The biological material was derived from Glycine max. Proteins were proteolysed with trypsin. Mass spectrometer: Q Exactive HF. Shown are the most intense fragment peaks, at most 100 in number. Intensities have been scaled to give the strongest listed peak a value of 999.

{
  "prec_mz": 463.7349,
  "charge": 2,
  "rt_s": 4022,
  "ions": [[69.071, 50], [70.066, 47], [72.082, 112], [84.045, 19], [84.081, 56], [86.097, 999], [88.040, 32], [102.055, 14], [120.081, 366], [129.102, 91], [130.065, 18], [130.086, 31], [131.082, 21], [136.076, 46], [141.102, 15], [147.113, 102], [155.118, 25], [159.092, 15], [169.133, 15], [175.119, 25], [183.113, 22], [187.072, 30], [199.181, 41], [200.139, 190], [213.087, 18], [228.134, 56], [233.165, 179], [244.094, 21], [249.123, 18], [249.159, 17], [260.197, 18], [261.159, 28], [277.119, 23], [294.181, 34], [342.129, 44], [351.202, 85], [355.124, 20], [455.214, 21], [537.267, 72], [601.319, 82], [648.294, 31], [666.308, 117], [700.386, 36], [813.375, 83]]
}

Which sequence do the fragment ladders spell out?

For precursor m/z 463.7349 and charge 2+: neutral mass 925.455 Da.

y series (read from the C-terminus; start 19.018, water plus a proton):
y1 147.113: +128.095 = K
y2 294.181: +147.068 = F
y3 351.202: +57.021 = G
y? 537.267: +186.065 = perhaps W, or A + D, or E + G (order unknown)
y? 666.308: +129.041 = E
y? 813.375: +147.067 = F
Delta mass, final y ion to intact peptide (MH+): 113.09 = L/I

Putting the steps together: LFE<gap 186.065>GFK. This is not a full sequence. I and L are not distinguished.

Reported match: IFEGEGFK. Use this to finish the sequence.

186.065: GE, 186.064 by calculation
Peptide mass: 925.455 Da (calculated).

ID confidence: secure, 99%
Marked peaks: 84.045 = imm E-H2O, 84.081 = imm K-NH3, 86.097 = imm L/I, 102.055 = imm E, 120.081 = imm F, 129.102 = y1-H2O, 130.086 = y1-NH3, 147.113 = y1, 187.072 = int(EG), 233.165 = a2, 244.094 = int(GEG), 249.123 = int(FE-CO), 261.159 = b2, 277.119 = int(FE), 294.181 = y2, 351.202 = y3, 537.267 = y5, 648.294 = y6-H2O, 666.308 = y6, 813.375 = y7